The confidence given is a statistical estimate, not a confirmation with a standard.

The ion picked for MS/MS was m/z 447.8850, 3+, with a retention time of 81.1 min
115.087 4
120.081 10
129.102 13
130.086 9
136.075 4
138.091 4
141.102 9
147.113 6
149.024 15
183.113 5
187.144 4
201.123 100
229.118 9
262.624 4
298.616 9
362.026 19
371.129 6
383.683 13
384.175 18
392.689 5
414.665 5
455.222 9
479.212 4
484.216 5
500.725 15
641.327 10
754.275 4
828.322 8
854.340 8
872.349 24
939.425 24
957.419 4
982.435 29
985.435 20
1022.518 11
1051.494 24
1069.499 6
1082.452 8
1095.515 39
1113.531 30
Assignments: 129.102 y1-18, 130.086 y1-17, 147.113 y1, 201.123 a2, 229.118 b2, 500.725 y8(2+), 982.435 y8-18, 1082.452 b9, 1095.515 y9-18, 1113.531 y9
Putative peptide: DLITDVLC[Carbamidomethyl]NIK with a calcium ion in place of two protons (+37.947 Da); the site is not settled
Conf.: toss-up
Other contenders: none

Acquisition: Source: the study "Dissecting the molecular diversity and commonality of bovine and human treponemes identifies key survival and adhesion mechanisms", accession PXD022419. Recorded for this sample: organism: Treponema phagedenis; material: cell pellet. Peptides were produced with trypsin as the protease. The instrument was Q Exactive.